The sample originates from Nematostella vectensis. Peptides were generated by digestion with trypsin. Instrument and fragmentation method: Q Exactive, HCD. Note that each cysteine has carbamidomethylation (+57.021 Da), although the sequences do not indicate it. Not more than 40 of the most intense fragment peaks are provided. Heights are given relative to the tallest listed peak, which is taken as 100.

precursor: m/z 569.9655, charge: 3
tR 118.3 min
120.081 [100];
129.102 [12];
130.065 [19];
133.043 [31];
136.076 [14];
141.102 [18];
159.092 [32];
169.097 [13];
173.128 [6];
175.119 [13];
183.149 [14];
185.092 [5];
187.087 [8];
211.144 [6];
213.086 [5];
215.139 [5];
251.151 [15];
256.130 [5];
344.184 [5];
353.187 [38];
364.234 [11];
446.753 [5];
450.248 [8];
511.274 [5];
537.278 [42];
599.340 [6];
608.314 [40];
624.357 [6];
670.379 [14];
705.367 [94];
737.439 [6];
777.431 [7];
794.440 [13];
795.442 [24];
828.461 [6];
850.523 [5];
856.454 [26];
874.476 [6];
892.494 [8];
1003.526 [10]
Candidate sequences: {"KLDLEAWFPASGAFR": "99%"}
PTMs: none | Theoretical neutral mass: 1706.8780 Da | Precursor mass error: -2.0 ppm | Matched intensity: 67% | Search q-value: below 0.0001 | Protein match: serine--tRNA ligase (NEMVEDRAFT_v1g239510, A7RN37) | Species: Nematostella vectensis | Observed mass: 1706.875 Da
Identified fragments:
mz,ion
175.119,y1
450.248,y4
537.278,y5
608.314,y6
705.367,y7
353.187,y7++
599.340,b5
670.379,b6
856.454,b7
1003.526,b8
344.184,y7-H2O++
828.461,a7
141.102,internal PA-CO
169.097,internal PA
256.130,internal PAS
120.081,immonium F
159.092,immonium W